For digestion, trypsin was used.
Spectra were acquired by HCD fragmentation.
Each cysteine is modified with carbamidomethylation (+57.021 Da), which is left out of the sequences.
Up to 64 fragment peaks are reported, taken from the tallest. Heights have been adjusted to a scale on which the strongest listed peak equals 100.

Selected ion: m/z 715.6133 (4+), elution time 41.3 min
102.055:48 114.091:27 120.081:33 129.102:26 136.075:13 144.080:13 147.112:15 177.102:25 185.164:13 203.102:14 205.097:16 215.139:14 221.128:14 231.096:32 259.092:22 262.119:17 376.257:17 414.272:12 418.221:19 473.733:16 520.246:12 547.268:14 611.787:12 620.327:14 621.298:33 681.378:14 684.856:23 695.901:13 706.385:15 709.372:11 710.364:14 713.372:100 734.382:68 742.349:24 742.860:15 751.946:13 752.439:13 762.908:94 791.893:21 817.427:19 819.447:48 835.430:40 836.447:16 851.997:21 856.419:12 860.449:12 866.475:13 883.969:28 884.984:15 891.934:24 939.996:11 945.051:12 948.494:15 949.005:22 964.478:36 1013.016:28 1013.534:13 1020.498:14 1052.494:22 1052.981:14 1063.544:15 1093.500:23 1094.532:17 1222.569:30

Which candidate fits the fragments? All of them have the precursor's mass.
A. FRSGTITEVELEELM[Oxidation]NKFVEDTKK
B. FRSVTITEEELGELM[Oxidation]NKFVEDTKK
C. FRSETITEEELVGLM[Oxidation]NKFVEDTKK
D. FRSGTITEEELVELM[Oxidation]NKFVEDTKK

Option C. b and y ions with a match: 5 for A, 6 for B, 23 for C and 5 for D.

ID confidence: confident
Interpreted peaks: 102.055 -> imm E, 120.081 -> imm F, 129.102 -> y1-H2O, 144.080 -> b2-NH3++, 147.112 -> y1, 203.102 -> internal ET-CO, 215.139 -> internal TI, 231.096 -> internal ET, 259.092 -> internal EE, 376.257 -> y3, 418.221 -> b7++, 473.733 -> b8-H2O++, 520.246 -> b4, 547.268 -> b9++, 611.787 -> b10++, 620.327 -> y5, 621.298 -> b5, 681.378 -> y12-CH4SO++, 684.856 -> y11++, 706.385 -> a6, 709.372 -> y18+++, 713.372 -> y12++, 734.382 -> b6, 762.908 -> y13++, 817.427 -> b7-H2O, 819.447 -> y14++, 835.430 -> b7, 866.475 -> y7, 883.969 -> y15++, 939.996 -> y16-NH3++, 948.494 -> y16++, 964.478 -> b8, 1013.016 -> y17++, 1063.544 -> y18++, 1093.500 -> b9, 1222.569 -> b10